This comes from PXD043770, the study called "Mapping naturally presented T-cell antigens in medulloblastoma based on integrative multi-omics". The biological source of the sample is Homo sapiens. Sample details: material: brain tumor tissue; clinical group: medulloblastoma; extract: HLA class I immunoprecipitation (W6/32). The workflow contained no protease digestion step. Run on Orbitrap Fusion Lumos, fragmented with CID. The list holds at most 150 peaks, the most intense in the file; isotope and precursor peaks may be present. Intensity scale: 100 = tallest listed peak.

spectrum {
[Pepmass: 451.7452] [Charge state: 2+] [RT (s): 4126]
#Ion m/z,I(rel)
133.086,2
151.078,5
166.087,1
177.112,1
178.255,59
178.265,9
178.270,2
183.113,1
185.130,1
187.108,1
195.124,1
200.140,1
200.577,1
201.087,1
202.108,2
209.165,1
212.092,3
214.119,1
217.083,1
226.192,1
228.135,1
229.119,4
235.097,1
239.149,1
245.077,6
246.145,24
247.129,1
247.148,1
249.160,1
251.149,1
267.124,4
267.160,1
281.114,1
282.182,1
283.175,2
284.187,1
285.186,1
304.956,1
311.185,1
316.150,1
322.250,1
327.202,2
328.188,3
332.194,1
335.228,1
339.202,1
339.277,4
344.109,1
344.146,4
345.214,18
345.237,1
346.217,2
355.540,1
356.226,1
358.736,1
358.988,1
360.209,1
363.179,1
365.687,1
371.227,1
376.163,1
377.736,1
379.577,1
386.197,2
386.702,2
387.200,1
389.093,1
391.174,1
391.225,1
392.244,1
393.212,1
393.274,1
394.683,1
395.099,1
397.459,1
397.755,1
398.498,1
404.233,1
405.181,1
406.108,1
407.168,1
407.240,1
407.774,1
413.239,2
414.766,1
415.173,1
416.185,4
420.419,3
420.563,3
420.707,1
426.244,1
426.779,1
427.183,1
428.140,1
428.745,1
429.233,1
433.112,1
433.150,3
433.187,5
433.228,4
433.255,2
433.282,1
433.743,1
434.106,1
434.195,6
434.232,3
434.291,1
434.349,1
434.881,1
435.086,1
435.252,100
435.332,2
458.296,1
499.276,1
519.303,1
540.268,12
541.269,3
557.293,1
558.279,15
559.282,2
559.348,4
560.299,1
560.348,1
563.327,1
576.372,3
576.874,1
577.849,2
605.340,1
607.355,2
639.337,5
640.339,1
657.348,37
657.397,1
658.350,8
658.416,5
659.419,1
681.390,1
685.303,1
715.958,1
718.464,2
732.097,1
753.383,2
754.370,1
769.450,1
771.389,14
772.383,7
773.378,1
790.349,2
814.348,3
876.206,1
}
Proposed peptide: DEVTIVNI (confidence 0.99)
Mods: none; Precursor mass error: +0.2 ppm; Intensity explained: 36%; Cleavages seen: 6 of 7; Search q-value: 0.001; Order taken from the database: D1-E2
Peaks accounted for: 246.145 y2 | 345.214 y3 | 458.296 y4 | 559.348 y5 | 658.416 y6 | 245.077 b2 | 344.146 b3 | 558.279 b5 | 657.348 b6 | 771.389 b7 | 228.135 y2-H2O | 229.119 y2-NH3 | 327.202 y3-H2O | 328.188 y3-NH3 | 769.450 y7-H2O | 427.183 b4-H2O | 540.268 b5-H2O | 639.337 b6-H2O | 753.383 b7-H2O | 754.370 b7-NH3 | 217.083 a2 | 316.150 a3 | 247.148 y2 isotope | 346.217 y3 isotope | 541.269 b5-H2O isotope | 559.282 b5 isotope | 560.348 y5 isotope | 640.339 b6-H2O isotope | 658.350 b6 isotope | 659.419 y6 isotope